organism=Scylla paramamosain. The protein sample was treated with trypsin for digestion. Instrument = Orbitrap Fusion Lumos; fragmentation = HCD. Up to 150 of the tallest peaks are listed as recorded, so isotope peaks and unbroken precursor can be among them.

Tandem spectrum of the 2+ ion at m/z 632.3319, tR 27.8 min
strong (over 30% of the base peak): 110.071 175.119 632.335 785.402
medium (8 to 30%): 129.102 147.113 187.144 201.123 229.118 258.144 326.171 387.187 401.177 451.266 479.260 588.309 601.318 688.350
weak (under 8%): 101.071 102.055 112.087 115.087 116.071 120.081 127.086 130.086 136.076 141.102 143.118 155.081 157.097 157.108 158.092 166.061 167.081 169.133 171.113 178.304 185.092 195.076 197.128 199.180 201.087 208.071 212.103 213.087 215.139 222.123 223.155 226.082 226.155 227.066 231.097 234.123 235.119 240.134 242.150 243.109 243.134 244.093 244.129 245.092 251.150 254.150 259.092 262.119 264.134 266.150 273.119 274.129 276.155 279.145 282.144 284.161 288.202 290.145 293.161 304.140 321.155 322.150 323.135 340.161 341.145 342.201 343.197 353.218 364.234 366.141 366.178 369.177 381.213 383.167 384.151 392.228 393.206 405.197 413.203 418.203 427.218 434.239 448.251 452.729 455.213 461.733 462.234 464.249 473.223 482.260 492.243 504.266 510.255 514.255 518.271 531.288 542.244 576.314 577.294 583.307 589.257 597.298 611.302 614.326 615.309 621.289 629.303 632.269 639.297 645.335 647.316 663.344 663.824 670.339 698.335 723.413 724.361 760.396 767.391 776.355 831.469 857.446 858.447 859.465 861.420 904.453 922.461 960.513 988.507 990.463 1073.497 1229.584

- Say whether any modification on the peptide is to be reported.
  No modifications to list.

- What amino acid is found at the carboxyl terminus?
  Lysine, K.

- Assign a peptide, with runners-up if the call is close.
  {"DLLHPSPVEEK": 0.99}

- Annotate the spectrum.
  102.055 = immonium E, 110.071 = immonium H, 129.102 = y1-H2O, 130.086 = y1-NH3, 147.113 = y1, 157.097 = int(PS-CO), 167.081 = int(PS-H2O), 169.133 = int(PV-CO), 185.092 = int(PS), 197.128 = int(PV), 201.123 = a2, 223.155 = int(LH-CO), 229.118 = b2, 231.097 = int(EE-CO), 235.119 = int(HP), 251.150 = int(LH), 258.144 = y2-H2O, 259.092 = int(EE), 264.134 = int(PSP-H2O), 266.150 = int(SPV-H2O), 276.155 = y2, 282.144 = int(PSP), 284.161 = int(SPV), 304.140 = int(HPS-H2O), 322.150 = int(HPS), 326.171 = int(PVE), 342.201 = b3, 364.234 = int(LLH), 381.213 = int(PSPV), 387.187 = y3-H2O, 393.206 = y7(2+), 405.197 = y3, 413.203 = int(SPVE), 451.266 = a4, 452.729 = y8-H2O(2+), 455.213 = int(PVEE), 461.733 = y8(2+), 462.234 = y8(2+) iso1, 479.260 = b4, 504.266 = y4, 510.255 = int(PSPVE), 518.271 = y9(2+), 576.314 = b5, 583.307 = y5-H2O, 601.318 = y5, 632.335 = parent(2+), 639.297 = int(PSPVEE), 645.335 = b6-H2O, 663.344 = b6, 670.339 = y6-H2O, 688.350 = y6, 760.396 = b7, 767.391 = y7-H2O, 785.402 = y7, 831.469 = a8, 859.465 = b8, 904.453 = y8-H2O, 922.461 = y8, 960.513 = a9, 988.507 = b9

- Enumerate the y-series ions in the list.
  y1, y2, y3, y4, y5, y6, y7, y8 and y9.

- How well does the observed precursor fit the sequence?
  The error is -1.1 ppm relative to the theoretical m/z of 632.3326.

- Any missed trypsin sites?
  Zero.